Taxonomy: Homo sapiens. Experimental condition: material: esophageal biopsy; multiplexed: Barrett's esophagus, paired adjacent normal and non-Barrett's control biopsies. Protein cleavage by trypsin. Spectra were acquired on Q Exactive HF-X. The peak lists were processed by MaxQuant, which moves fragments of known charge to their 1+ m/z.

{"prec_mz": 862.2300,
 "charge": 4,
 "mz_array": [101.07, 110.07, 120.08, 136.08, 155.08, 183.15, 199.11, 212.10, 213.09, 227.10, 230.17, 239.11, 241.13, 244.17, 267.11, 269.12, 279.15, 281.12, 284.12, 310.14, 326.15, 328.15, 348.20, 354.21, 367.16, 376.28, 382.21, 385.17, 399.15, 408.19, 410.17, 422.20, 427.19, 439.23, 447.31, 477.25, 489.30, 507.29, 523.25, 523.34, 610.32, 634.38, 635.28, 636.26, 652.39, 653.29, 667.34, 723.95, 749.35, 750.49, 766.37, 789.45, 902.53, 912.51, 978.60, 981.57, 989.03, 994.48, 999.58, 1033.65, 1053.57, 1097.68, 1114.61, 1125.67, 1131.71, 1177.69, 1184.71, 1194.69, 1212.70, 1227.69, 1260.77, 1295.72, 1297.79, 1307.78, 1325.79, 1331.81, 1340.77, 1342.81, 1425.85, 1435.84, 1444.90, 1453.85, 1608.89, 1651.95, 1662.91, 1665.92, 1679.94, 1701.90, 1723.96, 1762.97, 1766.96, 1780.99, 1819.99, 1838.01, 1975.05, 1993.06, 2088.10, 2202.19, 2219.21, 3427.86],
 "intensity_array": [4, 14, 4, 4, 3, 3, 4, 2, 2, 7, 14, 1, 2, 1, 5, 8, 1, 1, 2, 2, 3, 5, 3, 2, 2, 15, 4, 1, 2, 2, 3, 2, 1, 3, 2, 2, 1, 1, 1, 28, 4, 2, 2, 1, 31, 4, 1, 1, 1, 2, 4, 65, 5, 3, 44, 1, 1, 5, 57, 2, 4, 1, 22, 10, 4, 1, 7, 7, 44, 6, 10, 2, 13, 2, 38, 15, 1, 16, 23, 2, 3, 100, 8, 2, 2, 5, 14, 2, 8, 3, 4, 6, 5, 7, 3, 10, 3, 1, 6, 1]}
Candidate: (tmt)-YK(tmt)LDFSLQPETGPGNLIDPIHEFK(tmt)
Chance of being right: 99%
PTMs: a TMT 6/10/11-plex tag on the N-terminus, a TMT 6/10/11-plex tag on K2 and a TMT 6/10/11-plex tag on K24; Monoisotopic mass: 3444.8902 Da; Backbone bonds with an ion: 18 of 23; Protein's organism: Homo sapiens; Precursor neutral mass: 3444.891 Da; Order not shown by the fragments: Y1-K2, L3-D4, P9-E10, P13-N15
Annotation:
m/z 376.28: y1
m/z 523.34: y2
m/z 652.39: y3
m/z 789.45: y4
m/z 902.53: y5
m/z 999.58: y6
m/z 1114.61: y7
m/z 1227.69: y8
m/z 1340.77: y9
m/z 1608.89: y12
m/z 1665.92: y13
m/z 1766.96: y14
m/z 1993.06: y16
m/z 750.49: b2
m/z 978.60: b4
m/z 1125.67: b5
m/z 1212.70: b6
m/z 1325.79: b7
m/z 1453.85: b8
m/z 1679.94: b10
m/z 1780.99: b11
m/z 1838.01: b12
m/z 1053.57: b15++
m/z 2219.21: b16
m/z 634.38: y3-H2O
m/z 981.57: y6-H2O
m/z 1194.69: b6-H2O
m/z 1307.78: b7-H2O
m/z 1435.84: b8-H2O
m/z 1662.91: b10-NH3
m/z 1762.97: b11-H2O
m/z 1819.99: b12-H2O
m/z 1975.05: b14-NH3
m/z 2202.19: b16-NH3
m/z 1097.68: a5
m/z 1184.71: a6
m/z 1297.79: a7
m/z 1425.85: a8
m/z 1651.95: a10
m/z 155.08: int. GP
m/z 199.11: int. PE-CO
m/z 212.10: int. GPG
m/z 213.09: int. DP
m/z 227.10: int. PE
m/z 239.11: int. HE-CO
m/z 267.11: int. HE
m/z 269.12: int. PGN
m/z 310.14: int. PET-H2O
m/z 326.15: int. GPGN
m/z 328.15: int. PET
m/z 348.20: int. PIH
m/z 382.21: int. PGNL
m/z 385.17: int. PETG
m/z 477.25: int. PIHE
m/z 610.32: int. PGNLID
m/z 101.07: Q immonium
m/z 110.07: H immonium
m/z 120.08: F immonium
m/z 136.08: Y immonium
m/z 230.17: tag ion